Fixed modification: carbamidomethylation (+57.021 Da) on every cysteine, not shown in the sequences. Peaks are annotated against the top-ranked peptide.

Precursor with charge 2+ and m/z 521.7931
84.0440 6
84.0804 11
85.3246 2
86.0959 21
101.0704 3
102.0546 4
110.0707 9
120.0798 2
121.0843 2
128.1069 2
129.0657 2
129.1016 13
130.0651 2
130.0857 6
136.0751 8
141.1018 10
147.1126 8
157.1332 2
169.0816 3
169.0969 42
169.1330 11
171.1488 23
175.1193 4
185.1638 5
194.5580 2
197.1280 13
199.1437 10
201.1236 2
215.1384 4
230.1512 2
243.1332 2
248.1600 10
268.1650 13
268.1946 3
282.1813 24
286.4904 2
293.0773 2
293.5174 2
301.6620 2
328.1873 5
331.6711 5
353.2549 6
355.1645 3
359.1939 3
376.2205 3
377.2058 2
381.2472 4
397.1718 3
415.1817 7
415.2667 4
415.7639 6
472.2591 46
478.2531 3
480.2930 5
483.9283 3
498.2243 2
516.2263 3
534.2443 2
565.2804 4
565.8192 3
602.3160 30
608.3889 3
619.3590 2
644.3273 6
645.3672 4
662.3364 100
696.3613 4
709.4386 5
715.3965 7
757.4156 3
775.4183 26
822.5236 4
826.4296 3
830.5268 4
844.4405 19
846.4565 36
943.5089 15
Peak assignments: 84.0440: imm. E-H2O; 84.0804: imm. K-NH3; 86.0959: imm. L/I; 102.0546: imm. E; 129.1016: y1-H2O; 130.0857: y1-NH3; 141.1018: internal-PA-CO; 147.1126: y1; 169.0969: internal-PA; 169.1330: a2; 197.1280: b2; 230.1512: y2-H2O; 248.1600: y2; 268.1650: b3; 282.1813: internal-PAL; 331.6711: y6 2+; 353.2549: a4; 359.1939: y3-H2O; 377.2058: y3; 381.2472: b4; 415.1817: internal-PSTE; 472.2591: y9 2+; 478.2531: y4; 516.2263: internal-PSTET; 565.2804: y5; 644.3273: y6-H2O; 662.3364: y6; 757.4156: y7-H2O; 775.4183: y7; 846.4565: y8; 943.5089: y9
Top hit: VPALPSTETK
Certainty: 99%
Modified residues: none | Formula: C46H79N11O16 | Error: +1.0 ppm | Explained intensity: 68% | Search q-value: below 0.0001 | From protein: SAG-related sequence SRS44 (SRS44, S8EZL1) | Organism: Toxoplasma gondii | Precursor neutral mass: 1041.572 Da | Order not shown by the fragments: none

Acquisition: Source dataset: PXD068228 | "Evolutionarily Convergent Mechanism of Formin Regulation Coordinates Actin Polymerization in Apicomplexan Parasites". The material is from Toxoplasma gondii ME49. Sample details: strain: ME49; extract: in-gel tryptic digest. Protein cleavage by trypsin. Spectra from Orbitrap Eclipse.